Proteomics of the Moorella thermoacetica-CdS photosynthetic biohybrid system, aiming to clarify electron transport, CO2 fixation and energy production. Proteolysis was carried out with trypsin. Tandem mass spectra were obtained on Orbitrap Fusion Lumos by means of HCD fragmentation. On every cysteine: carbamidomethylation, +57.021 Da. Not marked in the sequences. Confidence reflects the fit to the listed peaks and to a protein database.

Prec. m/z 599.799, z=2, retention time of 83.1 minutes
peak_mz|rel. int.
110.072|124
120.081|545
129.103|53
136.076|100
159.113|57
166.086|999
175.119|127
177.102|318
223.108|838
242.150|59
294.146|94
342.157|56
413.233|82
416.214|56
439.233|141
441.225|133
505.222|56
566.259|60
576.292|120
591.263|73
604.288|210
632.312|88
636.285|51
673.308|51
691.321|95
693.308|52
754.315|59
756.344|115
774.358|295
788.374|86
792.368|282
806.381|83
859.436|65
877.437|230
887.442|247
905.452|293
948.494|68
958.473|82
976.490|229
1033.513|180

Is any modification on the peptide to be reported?
No modification to report.

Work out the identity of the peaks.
{"166.086": "y1", "223.108": "y2", "294.146": "y3", "441.225": "b4", "604.288": "b5", "691.321": "b6", "792.368": "b7", "905.452": "b8", "976.490": "b9", "1033.513": "b10", "673.308": "b6-H2O", "774.358": "b7-H2O", "887.442": "b8-H2O", "958.473": "b9-H2O", "129.103": "a2", "413.233": "a4", "576.292": "a5", "948.494": "a9", "242.150": "internal-LAG", "342.157": "internal-GFH", "505.222": "internal-GFHY", "110.072": "imm(H)", "120.081": "imm(F)", "136.076": "imm(Y)"}

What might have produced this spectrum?
VGFHYSTLAGF
How sure: almost certain, 99%